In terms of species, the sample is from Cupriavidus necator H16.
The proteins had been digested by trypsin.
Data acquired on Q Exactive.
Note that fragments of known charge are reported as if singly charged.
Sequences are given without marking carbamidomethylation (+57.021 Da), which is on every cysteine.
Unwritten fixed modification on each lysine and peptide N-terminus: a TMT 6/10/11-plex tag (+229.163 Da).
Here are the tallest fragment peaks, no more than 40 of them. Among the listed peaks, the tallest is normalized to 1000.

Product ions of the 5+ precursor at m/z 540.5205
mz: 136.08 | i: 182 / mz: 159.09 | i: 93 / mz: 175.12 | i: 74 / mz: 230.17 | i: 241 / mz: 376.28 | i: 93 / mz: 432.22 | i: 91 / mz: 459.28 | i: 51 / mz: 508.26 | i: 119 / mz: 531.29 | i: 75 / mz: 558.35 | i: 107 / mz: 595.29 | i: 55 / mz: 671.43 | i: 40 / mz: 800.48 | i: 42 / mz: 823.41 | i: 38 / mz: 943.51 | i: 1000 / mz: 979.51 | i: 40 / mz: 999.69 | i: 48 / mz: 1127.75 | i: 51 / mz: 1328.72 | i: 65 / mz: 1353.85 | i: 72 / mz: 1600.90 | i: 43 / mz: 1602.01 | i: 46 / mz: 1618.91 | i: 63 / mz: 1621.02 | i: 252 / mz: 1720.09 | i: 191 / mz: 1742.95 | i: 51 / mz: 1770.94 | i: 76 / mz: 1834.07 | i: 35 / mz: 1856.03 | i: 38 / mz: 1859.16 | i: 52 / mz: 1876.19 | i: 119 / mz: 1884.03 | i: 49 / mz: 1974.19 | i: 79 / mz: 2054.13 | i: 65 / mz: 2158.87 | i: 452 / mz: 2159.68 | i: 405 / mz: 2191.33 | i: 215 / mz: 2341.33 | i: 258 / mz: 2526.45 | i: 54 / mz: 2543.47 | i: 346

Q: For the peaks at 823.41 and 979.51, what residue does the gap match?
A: A gap of 156.10 fits arginine (R), residue mass 156.10.

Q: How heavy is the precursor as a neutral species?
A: It comes to 2697.566 Da, via (m/z − 1.00728) × 5.

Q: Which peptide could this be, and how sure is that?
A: {"YDSLDRPLRPEQAILGLRK": 0.99}

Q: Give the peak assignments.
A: 376.28 y1; 999.69 y7; 1127.75 y8; 1353.85 y10; 1720.09 y13; 1876.19 y14; 2191.33 y17; 508.26 b2; 595.29 b3; 823.41 b5; 979.51 b6; 1770.94 b13; 1884.03 b14; 2054.13 b16; 1859.16 y14-17; 1974.19 y15-17; 1328.72 b9-17; 1742.95 a13; 1856.03 a14; 136.08 Y immonium; 230.17 whole tag